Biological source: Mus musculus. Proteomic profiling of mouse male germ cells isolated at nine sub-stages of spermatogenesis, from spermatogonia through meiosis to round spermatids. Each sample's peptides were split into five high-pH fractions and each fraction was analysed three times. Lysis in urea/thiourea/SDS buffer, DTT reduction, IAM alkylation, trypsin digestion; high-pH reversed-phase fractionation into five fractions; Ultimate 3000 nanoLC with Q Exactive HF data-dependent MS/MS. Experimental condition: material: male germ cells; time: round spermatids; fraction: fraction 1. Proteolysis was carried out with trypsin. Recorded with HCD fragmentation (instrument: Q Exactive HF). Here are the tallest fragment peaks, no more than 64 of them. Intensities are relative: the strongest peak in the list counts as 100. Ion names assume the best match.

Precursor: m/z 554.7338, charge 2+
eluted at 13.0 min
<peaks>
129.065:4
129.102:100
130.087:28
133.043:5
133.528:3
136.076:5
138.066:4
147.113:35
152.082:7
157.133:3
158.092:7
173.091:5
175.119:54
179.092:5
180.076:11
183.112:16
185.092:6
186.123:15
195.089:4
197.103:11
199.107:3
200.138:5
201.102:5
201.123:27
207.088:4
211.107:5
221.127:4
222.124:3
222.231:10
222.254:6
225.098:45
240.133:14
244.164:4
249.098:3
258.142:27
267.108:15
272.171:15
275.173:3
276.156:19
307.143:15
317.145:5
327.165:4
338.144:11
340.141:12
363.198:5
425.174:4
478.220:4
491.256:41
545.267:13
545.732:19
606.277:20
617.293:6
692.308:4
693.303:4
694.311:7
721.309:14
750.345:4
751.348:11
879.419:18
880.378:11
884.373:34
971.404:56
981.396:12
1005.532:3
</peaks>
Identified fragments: y1 +R 175.119, y3 +ST 363.198, y5 +GA 491.256, y6 +D 606.277, y7 +D 721.309, y8 +Y 884.373, y9 +S 971.404, b2 +HS 225.098, y1-17 158.092, b2-18 207.088, a2 197.103, p-18^2 545.732, int GAST 317.145, imm. Y 136.076
Putative peptide: HSYDDGASTR (confidence 0.99)
Calculated monoisotopic mass: 1107.4581 Da
Precursor mass error: -4.6 ppm
Bond coverage: 7 of 9
Protein: Zinc finger CCCH domain-containing protein 14 (Zc3h14, Q8BJ05)
Taxon: Mus musculus
Measured neutral mass: 1107.453 Da
Residues the ladder does not order: G6-A7, S8-T9